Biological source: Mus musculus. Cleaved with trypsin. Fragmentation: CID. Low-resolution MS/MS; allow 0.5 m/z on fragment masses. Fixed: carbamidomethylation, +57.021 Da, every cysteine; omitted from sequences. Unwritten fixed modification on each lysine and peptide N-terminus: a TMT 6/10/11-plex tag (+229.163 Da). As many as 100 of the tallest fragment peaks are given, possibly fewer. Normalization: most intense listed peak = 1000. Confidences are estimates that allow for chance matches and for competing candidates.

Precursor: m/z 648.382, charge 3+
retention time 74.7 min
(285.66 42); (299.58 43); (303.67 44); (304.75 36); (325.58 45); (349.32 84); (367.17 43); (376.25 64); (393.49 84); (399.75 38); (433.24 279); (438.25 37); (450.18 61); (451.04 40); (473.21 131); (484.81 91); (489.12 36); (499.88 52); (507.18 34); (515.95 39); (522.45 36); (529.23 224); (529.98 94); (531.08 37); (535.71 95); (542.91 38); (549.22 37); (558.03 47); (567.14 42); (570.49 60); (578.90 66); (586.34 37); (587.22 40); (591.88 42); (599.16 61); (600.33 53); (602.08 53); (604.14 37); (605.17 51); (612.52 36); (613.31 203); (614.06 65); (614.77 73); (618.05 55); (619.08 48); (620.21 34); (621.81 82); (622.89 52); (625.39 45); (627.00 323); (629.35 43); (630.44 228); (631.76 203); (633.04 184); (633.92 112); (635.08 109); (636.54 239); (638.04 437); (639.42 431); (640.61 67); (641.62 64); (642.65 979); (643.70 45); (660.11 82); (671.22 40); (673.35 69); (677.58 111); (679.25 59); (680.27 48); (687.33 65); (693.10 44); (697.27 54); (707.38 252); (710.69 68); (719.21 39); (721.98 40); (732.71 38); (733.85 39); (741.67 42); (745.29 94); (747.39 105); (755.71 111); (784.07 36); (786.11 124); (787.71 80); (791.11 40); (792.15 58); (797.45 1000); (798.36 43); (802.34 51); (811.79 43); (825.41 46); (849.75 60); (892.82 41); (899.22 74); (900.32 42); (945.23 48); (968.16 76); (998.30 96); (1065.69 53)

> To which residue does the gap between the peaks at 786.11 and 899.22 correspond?
Observed 113.11, residue mass 113.08, matched to leucine or isoleucine (L/I).

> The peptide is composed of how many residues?
Residue count: 13.

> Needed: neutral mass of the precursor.
1942.124 Da, calculated as (m/z − 1.00728) × 3.

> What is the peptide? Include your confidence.
MIQAILVFNNHGK
Posterior probability: 0.99

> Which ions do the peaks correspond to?
mz,ion
433.24,y2
945.23,y6
473.21,y6++
602.08,b3
786.11,b5
899.22,b6
998.30,b7
630.44,b9++
755.71,b11++
900.32,b6 isotope

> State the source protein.
AP-3 complex subunit sigma-2 (Ap3s2, Q8BSZ2), residues 1 to 13.